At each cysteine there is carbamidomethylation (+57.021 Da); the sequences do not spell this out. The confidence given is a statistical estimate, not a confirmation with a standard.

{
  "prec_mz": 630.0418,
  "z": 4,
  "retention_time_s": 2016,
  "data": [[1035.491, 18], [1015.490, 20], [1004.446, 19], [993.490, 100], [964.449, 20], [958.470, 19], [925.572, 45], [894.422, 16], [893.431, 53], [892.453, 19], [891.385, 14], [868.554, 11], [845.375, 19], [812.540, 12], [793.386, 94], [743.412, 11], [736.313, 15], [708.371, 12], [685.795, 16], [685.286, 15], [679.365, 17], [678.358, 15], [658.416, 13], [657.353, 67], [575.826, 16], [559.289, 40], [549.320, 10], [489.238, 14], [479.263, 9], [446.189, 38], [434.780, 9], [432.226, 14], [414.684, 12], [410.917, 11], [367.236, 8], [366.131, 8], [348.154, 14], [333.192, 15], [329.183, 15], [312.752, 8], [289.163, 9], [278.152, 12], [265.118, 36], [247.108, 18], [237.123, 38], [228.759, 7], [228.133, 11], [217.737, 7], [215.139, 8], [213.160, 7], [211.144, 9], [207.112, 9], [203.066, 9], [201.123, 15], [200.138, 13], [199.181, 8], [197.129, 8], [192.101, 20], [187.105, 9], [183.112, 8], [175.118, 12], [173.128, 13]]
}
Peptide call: NHSHATQDLYDSIAAGNYPEWK
Estimated probability: 90%
Monoisotopic mass: 2516.1357 Da | Matched intensity: 23% | Backbone bonds with an ion: 8 of 21 | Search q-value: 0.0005 | Neutral mass: 2516.138 Da
Peaks accounted for: b5-H2O++ (265.118) | y2 (333.192) | int. YDS (366.131) | b8++ (446.189) | y4 (559.289) | b12++ (685.286) | b8 (891.385) | y7 (893.431) | y8 (964.449) | b9 (1004.446) | y9 (1035.491)

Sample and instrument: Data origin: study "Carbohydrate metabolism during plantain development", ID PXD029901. Taxonomy: Musa AAB Group. The peptides result from digestion with trypsin. Spectra were acquired on Q Exactive.